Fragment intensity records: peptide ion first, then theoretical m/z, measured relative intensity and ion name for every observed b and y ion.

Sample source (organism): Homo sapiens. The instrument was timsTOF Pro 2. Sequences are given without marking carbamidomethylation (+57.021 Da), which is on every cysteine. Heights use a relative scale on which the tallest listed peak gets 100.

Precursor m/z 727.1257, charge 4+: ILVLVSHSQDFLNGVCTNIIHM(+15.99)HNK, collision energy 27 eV
1) 227.175|50 (b2)
2) 326.244|39 (b3)
3) 439.328|39 (b4)
4) 642.303|84 (y10++)
5) 676.882|62 (b12++)
6) 777.369|38 (y13++)
7) 907.445|100 (y15++)
8) 964.959|44 (y16++)
9) 1092.605|46 (b10)
10) 1239.673|49 (b11)

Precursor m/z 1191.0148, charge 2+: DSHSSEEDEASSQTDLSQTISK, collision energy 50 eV
1) 427.157|71 (b4)
2) 772.274|56 (b7)
3) 887.301|63 (b8)
4) 1087.381|100 (b10)
5) 1261.445|63 (b12)
6) 1389.504|60 (b13)
7) 1494.728|88 (y14)

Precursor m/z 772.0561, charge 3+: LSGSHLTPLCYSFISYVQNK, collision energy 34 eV
1) 261.156|39 (y2)
2) 389.214|34 (y3)
3) 397.214|57 (b8++)
4) 482.236|30 (b5)
5) 488.283|44 (y4)
6) 533.771|38 (b10++)
7) 595.320|46 (b6)
8) 615.303|42 (b11++)
9) 651.346|23 (y5)
10) 658.819|37 (b12++)
11) 696.367|97 (b7)
12) 732.353|64 (b13++)
13) 738.378|100 (y6)
14) 788.895|33 (b14++)
15) 793.420|29 (b8)
16) 809.900|33 (y13++)
17) 851.462|53 (y7)
18) 906.504|56 (b9)
19) 998.531|34 (y8)
20) 1066.535|24 (b10)
21) 1085.563|20 (y9)
22) 1229.598|16 (b11)
23) 1248.626|22 (y10)
24) 1316.630|10 (b12)
25) 1408.657|15 (y11)
26) 1463.699|35 (b13)

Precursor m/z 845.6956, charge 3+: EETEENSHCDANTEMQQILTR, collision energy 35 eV
1) 276.167|71 (y2)
2) 315.700|32 (y5++)
3) 389.251|90 (y3)
4) 445.250|58 (y7++)
5) 489.183|51 (b4)
6) 502.335|57 (y4)
7) 560.295|51 (y9++)
8) 618.225|27 (b5)
9) 630.393|27 (y5)
10) 651.731|45 (b11++)
11) 708.752|100 (b12++)
12) 732.268|83 (b6)
13) 758.452|62 (y6)
14) 759.276|93 (b13++)
15) 823.797|38 (b14++)
16) 858.893|35 (y14++)
17) 889.492|88 (y7)
18) 959.431|26 (y16++)
19) 1017.376|4 (b17++)
20) 1018.535|32 (y8)
21) 1073.918|56 (b18++)
22) 1088.473|37 (y18++)
23) 1119.583|45 (y9)
24) 1138.997|79 (y19++)
25) 1302.454|36 (b11)
26) 1304.663|33 (y11)